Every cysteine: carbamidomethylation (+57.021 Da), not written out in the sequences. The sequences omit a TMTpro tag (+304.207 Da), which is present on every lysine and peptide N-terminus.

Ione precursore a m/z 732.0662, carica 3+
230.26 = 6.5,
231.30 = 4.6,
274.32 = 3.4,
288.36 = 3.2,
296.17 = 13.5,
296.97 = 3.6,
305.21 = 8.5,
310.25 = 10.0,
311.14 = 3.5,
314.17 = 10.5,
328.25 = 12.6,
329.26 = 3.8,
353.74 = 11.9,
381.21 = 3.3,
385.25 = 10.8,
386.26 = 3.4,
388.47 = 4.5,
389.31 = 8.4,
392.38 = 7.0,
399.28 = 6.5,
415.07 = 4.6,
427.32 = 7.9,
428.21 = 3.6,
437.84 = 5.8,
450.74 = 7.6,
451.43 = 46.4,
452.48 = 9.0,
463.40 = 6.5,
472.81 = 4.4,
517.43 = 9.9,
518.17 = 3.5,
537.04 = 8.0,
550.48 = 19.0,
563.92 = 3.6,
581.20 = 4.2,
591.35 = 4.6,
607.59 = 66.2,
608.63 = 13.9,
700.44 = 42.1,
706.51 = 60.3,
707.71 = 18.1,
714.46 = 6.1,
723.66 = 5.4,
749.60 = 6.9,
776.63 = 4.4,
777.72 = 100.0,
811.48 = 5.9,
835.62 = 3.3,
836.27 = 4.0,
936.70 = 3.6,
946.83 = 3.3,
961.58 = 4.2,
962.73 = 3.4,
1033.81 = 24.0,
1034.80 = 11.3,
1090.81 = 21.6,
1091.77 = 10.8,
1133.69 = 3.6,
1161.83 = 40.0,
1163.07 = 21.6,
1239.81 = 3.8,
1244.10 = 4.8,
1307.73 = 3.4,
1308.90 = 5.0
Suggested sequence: SAQDAPSEAPTEVGVK, almost certain
Formula: C82[13C]14H158N20[15N]4O33; Precursor error: -0.3 ppm; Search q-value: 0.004; Protein: Contactin-1 (Cntn1, P12960); Position in protein: 805-820; Observed mass: 2193.177 Da; Residues the ladder does not order: D4-A5, P6-S7, E12-V13
Assigned peaks:
| m/z | ion |
|---|---|
| 353.74 | y(4)++ or b(4)++ |
| 389.31 | b(5)++ |
| 392.38 | b(1) |
| 451.43 | y(1) |
| 452.48 | y(1) isotope |
| 463.40 | b(2) |
| 517.43 | y(7)++ |
| 537.04 | b(8)-H2O++ |
| 550.48 | y(2) |
| 591.35 | b(3) |
| 607.59 | y(3) |
| 608.63 | y(3) isotope |
| 706.51 | y(4) or b(4) |
| 777.72 | b(5) |
| 835.62 | y(5) |
| 936.70 | y(6) |
| 961.58 | b(7) |
| 1033.81 | y(7) |
| 1034.80 | y(7) isotope |
| 1090.81 | b(8) |
| 1091.77 | b(8) isotope |
| 1161.83 | b(9) |

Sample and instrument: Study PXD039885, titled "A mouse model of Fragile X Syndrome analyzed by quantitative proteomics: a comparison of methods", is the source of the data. Species: Mus musculus. Recorded for this sample: material: cerebellum; tmt mix: wild type and Fmr1 knockout. Enzymatic digestion was performed using trypsin. Note that the data were acquired on Orbitrap Eclipse with HCD fragmentation. Fragment m/z values are accurate only to about 0.5.